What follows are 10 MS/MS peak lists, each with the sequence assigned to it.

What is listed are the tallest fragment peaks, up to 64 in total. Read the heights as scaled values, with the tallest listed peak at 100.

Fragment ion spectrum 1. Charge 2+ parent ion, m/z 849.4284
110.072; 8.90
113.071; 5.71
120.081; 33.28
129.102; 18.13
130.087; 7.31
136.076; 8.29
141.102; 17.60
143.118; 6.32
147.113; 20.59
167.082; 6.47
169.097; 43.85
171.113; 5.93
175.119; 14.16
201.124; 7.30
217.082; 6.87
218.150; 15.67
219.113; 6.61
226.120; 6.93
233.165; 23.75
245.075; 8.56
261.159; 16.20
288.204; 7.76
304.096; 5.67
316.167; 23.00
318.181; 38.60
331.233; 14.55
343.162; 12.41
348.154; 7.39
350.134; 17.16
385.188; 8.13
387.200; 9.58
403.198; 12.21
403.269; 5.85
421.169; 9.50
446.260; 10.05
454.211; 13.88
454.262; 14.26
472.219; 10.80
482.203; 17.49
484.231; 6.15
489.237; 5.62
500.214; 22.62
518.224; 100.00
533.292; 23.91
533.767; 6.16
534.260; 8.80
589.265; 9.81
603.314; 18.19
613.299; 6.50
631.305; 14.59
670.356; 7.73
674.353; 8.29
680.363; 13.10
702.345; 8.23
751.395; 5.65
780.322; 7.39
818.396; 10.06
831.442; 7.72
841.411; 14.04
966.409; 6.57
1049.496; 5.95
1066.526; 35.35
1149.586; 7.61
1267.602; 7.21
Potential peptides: {"LFGLSNPQGNHGESIK": "90%"}
Cleavages seen: 8 of 15 | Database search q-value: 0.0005 | Residues whose order the peaks leave open: L1-F2, S5-N6, P7-Q8, G9-N10, G12-I15
Peak identities:
110.072: Imm-H
120.081: Imm-F
129.102: y1-H2O
130.087: y1-NH3
147.113: y1
233.165: a2
261.159: b2
318.181: b3
533.292: y5
533.767: y10 2+
670.356: y6
841.411: y8
1049.496: y10-NH3
1066.526: y10
1267.602: y12

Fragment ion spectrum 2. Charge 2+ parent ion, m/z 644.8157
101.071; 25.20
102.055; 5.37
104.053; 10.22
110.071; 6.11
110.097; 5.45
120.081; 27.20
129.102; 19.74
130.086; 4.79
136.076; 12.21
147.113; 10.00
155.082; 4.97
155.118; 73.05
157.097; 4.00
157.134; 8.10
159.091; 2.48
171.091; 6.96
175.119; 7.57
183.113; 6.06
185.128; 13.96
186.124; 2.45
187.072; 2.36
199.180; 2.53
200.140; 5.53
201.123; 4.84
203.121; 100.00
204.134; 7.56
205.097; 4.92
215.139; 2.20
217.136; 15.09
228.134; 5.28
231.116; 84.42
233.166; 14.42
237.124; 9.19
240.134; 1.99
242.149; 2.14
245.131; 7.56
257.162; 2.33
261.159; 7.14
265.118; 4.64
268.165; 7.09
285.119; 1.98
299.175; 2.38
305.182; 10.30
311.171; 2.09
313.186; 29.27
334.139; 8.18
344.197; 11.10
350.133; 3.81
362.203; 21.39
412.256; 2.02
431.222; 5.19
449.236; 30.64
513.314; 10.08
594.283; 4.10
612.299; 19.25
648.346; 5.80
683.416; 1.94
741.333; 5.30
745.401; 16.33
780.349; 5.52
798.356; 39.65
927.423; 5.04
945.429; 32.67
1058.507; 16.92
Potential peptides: {"VMLFGEYSGTGK": "99%"}
Cleavages seen: 10 of 11 | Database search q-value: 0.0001 | Residues whose order the peaks leave open: V1-M2
Peak identities:
102.055: Imm-E
104.053: Imm-M
120.081: Imm-F
129.102: y1-H2O
130.086: y1-NH3
136.076: Imm-Y
147.113: y1
186.124: y2-H2O
187.072: int GE
203.121: a2
204.134: y2
205.097: int FG
217.136: int ML-CO
231.116: b2
233.166: int LF-CO
245.131: int ML
261.159: int LF
305.182: y3
334.139: int FGE
344.197: b3
350.133: int GEY
362.203: y4
431.222: y5-H2O
449.236: y5
594.283: y6-H2O
612.299: y6
741.333: y7
780.349: y8-H2O
798.356: y8
927.423: b8
945.429: y9
1058.507: y10

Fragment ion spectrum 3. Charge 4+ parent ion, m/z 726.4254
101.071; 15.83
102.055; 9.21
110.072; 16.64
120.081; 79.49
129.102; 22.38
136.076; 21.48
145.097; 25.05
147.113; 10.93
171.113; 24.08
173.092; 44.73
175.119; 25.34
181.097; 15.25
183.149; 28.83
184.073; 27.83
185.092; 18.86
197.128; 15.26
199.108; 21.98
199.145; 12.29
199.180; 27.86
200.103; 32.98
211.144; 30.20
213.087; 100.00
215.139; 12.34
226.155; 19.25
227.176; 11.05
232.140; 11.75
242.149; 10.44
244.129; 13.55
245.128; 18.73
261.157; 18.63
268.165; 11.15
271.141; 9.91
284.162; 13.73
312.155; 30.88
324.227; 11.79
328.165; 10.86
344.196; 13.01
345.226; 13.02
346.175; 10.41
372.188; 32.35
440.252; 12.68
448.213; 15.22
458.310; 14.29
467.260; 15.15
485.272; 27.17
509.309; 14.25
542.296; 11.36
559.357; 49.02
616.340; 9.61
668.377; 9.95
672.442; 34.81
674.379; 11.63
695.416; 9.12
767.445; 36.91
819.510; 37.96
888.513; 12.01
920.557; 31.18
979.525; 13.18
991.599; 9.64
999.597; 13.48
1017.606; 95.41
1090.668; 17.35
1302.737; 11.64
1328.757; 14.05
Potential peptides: {"TAAQLPLIPKPTPFVPDVPTFLTLIGR": "99%"}
Cleavages seen: 15 of 26 | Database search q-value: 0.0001 | Residues whose order the peaks leave open: T1-A2, P6-L7, I8-V15, P16-V18
Peak identities:
101.071: Imm-Q
120.081: Imm-F
145.097: a2
171.113: int IG
173.092: b2
175.119: y1
181.097: int PT-H2O
183.149: int LP-CO
185.092: int PD-CO
197.128: int VP
199.108: int PT
199.180: int LI-CO
200.103: int AQ
211.144: int LP
213.087: int PD
215.139: int LT
226.155: int PK
227.176: int LI
232.140: y2
242.149: int QL
244.129: b3
245.128: int PF
271.141: int AAQ
312.155: int VPD
324.227: int LPL
328.165: int TPF-H2O
344.196: a4
345.226: y3
346.175: int TPF
372.188: b4
458.310: y4
467.260: b5-H2O
485.272: b5
509.309: y9 2+
542.296: int PTPFV
559.357: y5
668.377: int PKPTPF
672.442: y6
695.416: b7
819.510: y7
888.513: b9-NH3
920.557: y8
999.597: y9-H2O
1017.606: y9
1328.757: y12

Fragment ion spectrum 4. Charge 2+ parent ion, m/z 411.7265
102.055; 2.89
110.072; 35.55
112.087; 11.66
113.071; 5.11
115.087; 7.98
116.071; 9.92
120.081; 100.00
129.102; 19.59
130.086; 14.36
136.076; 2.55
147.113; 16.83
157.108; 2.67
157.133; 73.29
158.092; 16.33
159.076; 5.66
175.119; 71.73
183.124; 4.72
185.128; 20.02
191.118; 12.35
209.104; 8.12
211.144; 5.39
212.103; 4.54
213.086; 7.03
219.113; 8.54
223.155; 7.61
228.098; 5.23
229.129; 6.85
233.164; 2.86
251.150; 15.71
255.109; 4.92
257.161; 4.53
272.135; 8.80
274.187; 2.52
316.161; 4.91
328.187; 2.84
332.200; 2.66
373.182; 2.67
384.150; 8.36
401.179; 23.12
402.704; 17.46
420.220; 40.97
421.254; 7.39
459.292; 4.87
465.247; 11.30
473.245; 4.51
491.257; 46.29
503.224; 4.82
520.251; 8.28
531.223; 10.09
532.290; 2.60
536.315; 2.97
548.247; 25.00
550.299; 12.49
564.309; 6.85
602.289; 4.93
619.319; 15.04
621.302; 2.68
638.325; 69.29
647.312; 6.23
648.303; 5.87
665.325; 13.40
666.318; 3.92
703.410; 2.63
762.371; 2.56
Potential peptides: {"ALFASSAR": "98%"}
Cleavages seen: 4 of 7 | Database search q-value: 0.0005 | Residues whose order the peaks leave open: A1-L2, S5-A7
Peak identities:
112.087: Imm-R-NH3
120.081: Imm-F
157.108: y1-H2O
157.133: a2
158.092: y1-NH3
159.076: int AS
175.119: y1
185.128: b2
191.118: int FA-CO
219.113: int FA
229.129: y2-NH3
316.161: y3-NH3
332.200: b3
420.220: y4
473.245: y5-H2O
491.257: y5
621.302: y6-NH3
638.325: y6

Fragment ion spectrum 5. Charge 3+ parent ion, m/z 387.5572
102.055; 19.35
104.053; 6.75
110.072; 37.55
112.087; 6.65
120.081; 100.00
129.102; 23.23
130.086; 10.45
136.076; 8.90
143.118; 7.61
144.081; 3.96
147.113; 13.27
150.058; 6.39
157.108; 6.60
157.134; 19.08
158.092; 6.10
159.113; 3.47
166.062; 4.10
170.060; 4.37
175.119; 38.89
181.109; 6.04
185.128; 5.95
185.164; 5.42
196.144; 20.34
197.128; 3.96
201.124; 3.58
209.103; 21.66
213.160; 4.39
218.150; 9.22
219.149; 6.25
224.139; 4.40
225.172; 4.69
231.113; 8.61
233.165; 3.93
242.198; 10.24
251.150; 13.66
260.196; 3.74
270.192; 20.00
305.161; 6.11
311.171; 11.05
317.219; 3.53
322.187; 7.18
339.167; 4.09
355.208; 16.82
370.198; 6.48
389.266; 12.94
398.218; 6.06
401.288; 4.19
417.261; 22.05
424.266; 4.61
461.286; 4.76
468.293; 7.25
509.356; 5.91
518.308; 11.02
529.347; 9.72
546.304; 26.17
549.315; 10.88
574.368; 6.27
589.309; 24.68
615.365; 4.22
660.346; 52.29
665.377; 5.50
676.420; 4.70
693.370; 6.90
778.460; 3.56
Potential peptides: {"RLFEFLHAK": "99%"}
Cleavages seen: 7 of 8 | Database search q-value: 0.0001 | Residues whose order the peaks leave open: R1-L2
Peak identities:
102.055: Imm-E
110.072: Imm-H
112.087: Imm-R-NH3
120.081: Imm-F
129.102: y1-H2O
130.086: y1-NH3
147.113: y1
201.124: y2-NH3
218.150: y2
242.198: a2
270.192: b2
322.187: int LHA
355.208: y3
389.266: a3
398.218: int FLH
417.261: b3
468.293: y4
518.308: a4
546.304: b4
615.365: y5
665.377: a5
693.370: b5

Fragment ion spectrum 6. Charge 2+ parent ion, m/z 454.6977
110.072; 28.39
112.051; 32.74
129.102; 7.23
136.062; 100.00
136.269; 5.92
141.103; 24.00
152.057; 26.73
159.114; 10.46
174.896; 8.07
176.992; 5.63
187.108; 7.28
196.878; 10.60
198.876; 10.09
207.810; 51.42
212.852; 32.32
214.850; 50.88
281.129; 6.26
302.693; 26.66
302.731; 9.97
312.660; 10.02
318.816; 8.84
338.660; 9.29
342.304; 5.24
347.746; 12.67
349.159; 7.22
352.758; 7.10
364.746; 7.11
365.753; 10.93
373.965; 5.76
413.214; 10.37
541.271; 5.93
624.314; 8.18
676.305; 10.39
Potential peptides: {"VST[Phospho]QHEK": "90%"}
Cleavages seen: 3 of 6 | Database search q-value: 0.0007 | Residues whose order the peaks leave open: V1-S2, H5-K7
Peak identities:
110.072: Imm-H
129.102: y1-H2O
159.114: a2
187.108: b2
312.660: y5-H3PO4 2+
413.214: y3
541.271: y4
624.314: y5-H3PO4

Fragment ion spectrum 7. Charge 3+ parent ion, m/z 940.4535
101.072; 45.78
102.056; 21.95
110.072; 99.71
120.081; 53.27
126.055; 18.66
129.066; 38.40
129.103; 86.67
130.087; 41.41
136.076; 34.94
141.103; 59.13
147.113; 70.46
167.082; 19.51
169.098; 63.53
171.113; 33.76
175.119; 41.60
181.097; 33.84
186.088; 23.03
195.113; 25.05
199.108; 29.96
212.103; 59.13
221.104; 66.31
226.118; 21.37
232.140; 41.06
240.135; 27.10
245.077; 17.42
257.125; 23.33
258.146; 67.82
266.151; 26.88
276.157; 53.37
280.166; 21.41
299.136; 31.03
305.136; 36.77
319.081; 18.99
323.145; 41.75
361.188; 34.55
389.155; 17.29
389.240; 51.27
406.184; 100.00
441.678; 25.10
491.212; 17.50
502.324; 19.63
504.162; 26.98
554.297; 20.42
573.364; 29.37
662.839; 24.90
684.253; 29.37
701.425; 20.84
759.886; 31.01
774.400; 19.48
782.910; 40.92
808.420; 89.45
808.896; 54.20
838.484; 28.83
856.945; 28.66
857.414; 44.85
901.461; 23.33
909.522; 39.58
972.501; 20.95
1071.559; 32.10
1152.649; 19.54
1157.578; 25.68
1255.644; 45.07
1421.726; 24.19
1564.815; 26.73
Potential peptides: {"NAHT[Phospho]PTPTVAGQPNSNGSVAHQAIIEK": "98%"}
Cleavages seen: 13 of 26 | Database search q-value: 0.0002 | Residues whose order the peaks leave open: N1-A2, P5-Q12, P13-N16, G17-V19
Peak identities:
101.072: Imm-Q
102.056: Imm-E
110.072: Imm-H
129.066: int AG
129.103: y1-H2O
130.087: y1-NH3
147.113: y1
171.113: int VA
181.097: int PT-H2O
186.088: b2
199.108: int PT
212.103: int PN
226.118: int QP
257.125: int AGQ
258.146: y2-H2O
276.157: y2
299.136: int PNS
305.136: b3-H2O
319.081: int HT[Phospho]
323.145: b3
389.240: y3
406.184: b4-H3PO4
441.678: b8-H2O 2+
491.212: b9-H2O 2+
502.324: y4
504.162: b4
554.297: int PTVAGQ
573.364: y5
684.253: b6-H2O
701.425: y6
774.400: y15-NH3 2+
782.910: y15 2+
838.484: y7
857.414: b18-H3PO4 2+
901.461: b9-H3PO4
909.522: y8
972.501: b10-H3PO4
1152.649: y11
1157.578: b12-H3PO4
1564.815: y15

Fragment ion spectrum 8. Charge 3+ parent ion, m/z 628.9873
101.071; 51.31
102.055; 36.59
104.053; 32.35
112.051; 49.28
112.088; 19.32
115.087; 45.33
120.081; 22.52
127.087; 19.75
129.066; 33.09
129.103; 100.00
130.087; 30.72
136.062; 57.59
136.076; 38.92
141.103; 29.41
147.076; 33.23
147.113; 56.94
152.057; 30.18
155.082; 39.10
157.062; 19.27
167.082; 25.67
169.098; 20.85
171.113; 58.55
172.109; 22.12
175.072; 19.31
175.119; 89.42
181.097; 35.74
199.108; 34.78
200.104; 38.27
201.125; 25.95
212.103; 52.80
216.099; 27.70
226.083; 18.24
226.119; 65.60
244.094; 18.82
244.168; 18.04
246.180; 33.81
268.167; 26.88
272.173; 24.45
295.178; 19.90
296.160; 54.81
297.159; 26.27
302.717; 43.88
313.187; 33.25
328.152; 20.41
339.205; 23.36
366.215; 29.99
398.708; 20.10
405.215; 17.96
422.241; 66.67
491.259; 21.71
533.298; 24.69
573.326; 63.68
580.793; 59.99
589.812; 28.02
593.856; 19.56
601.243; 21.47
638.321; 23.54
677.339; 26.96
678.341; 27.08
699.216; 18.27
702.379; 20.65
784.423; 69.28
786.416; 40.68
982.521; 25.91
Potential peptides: {"QALAPQLT[Phospho]PTPNPTEVK": "95%"}
Cleavages seen: 7 of 16 | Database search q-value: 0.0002 | Residues whose order the peaks leave open: Q1-A2, A4-T8, P9-T10, P11-N12, P13-E15
Peak identities:
101.071: a1
102.055: Imm-E
129.103: y1-H2O
130.087: y1-NH3
147.113: y1
172.109: a2
200.104: b2
246.180: y2
295.178: b3-H2O
296.160: b3-NH3
313.187: b3
328.152: int PTE
339.205: int PQL
366.215: b4-H2O
573.326: y5
702.379: y13-H3PO4 2+
784.423: y7
982.521: y9

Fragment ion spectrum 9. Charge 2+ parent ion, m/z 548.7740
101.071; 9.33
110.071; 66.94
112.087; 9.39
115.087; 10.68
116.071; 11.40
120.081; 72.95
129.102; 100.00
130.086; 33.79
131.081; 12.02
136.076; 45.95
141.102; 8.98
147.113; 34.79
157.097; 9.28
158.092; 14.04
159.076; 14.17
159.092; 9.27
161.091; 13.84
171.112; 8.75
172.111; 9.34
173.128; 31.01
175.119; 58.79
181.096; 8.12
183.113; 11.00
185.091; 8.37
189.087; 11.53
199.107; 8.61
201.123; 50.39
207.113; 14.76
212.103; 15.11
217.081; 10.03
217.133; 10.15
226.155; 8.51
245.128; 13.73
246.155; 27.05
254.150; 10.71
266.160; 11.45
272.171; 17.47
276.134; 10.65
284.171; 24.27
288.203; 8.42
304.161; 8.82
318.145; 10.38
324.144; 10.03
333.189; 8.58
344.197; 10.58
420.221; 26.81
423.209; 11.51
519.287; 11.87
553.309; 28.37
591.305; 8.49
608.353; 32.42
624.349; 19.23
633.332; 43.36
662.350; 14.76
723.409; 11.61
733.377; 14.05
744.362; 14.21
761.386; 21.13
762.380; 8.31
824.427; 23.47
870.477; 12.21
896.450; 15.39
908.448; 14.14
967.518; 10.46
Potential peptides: {"TSFQNVSGTR": "99%"}
Cleavages seen: 7 of 9 | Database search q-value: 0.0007 | Residues whose order the peaks leave open: T1-S2, G8-T9
Peak identities:
101.071: Imm-Q
112.087: Imm-R-NH3
120.081: Imm-F
158.092: y1-NH3
161.091: a2
175.119: y1
189.087: b2
318.145: b3-H2O
333.189: y3
420.221: y4
519.287: y5
633.332: y6
744.362: y7-NH3
761.386: y7
908.448: y8

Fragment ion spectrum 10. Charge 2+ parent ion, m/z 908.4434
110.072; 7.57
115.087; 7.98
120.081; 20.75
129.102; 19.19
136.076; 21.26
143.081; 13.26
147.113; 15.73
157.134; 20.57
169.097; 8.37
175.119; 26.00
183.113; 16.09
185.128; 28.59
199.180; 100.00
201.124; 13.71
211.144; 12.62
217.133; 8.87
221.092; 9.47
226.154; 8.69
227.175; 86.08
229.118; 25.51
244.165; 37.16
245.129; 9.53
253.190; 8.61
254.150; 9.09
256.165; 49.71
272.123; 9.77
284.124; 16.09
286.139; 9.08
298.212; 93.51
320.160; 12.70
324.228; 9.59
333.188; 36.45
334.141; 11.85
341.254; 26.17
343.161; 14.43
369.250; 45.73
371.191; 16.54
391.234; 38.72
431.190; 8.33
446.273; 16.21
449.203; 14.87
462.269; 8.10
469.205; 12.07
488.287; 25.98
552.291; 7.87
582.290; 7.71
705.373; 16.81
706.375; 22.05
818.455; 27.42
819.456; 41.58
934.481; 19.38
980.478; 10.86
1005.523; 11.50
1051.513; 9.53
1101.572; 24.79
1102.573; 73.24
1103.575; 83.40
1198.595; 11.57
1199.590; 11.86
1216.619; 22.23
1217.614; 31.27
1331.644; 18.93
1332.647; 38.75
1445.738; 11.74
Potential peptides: {"TSTASGIFAGAGSGYPFPK": "90%"}
Cleavages seen: 7 of 18 | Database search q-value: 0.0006 | Residues whose order the peaks leave open: T1-I7, G10-Y15
Peak identities:
120.081: Imm-F
129.102: y1-H2O
136.076: Imm-Y
147.113: y1
226.154: y2-H2O
244.165: y2
272.123: b3-H2O
343.161: b4-H2O
391.234: y3
488.287: y4
980.478: y10
1051.513: y11
1198.595: y12
1199.590: y12 M+1

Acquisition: Sampled organism(s): Neurospora crassa. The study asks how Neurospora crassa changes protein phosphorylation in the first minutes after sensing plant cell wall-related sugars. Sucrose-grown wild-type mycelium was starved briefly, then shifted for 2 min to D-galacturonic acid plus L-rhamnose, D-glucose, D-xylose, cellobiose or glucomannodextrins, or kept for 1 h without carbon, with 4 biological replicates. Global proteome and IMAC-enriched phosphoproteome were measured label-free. Protease used: trypsin. Acquisition was done on Q Exactive.